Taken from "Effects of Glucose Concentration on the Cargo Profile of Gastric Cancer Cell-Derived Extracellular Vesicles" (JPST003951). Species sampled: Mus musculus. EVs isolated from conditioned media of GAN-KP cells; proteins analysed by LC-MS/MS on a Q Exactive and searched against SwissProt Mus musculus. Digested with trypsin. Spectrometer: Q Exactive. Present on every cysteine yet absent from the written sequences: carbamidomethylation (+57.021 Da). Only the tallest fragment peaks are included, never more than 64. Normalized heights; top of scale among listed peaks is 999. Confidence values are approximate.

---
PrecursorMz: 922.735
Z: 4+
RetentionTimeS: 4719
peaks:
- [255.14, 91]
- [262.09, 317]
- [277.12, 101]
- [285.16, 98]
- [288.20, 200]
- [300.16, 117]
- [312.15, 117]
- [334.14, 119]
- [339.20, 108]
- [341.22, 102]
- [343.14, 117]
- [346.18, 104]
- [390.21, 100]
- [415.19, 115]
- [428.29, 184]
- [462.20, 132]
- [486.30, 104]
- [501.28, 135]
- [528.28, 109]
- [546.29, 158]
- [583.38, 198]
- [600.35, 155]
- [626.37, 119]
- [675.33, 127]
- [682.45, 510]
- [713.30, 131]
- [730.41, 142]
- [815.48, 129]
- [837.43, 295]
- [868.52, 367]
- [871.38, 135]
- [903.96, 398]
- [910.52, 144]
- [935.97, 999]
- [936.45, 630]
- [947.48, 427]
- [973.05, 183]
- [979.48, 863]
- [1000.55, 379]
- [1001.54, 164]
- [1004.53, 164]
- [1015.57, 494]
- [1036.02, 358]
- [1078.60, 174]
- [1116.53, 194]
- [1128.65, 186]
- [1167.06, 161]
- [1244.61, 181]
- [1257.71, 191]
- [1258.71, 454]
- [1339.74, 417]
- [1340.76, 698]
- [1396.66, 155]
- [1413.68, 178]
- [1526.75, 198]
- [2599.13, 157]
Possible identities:
* LLDKLVGEFLEVTCISPTFICDHPQIM[Oxidation]SPLAK - strong
Modified residues: oxidation on M27
Monoisotopic mass: 3686.8762 Da
Backbone bonds with an ion: 10 of 31
Peak labels: 935.97 is y16++, 979.48 is y17++, 682.45 is b6+, 947.48 is y17-CH4SO++, 903.96 is y16-CH4SO++, 1000.55 is y9+, 868.52 is b8+, 1036.02 is y18++, 837.43 is y29++++, 583.38 is b5+, 1257.71 is b11+, 428.29 is y4+, 462.20 is int(TCIS), 334.14 is int(GEF), 339.20 is int(PQI), 346.18 is int(PTF), 390.21 is int(EFL)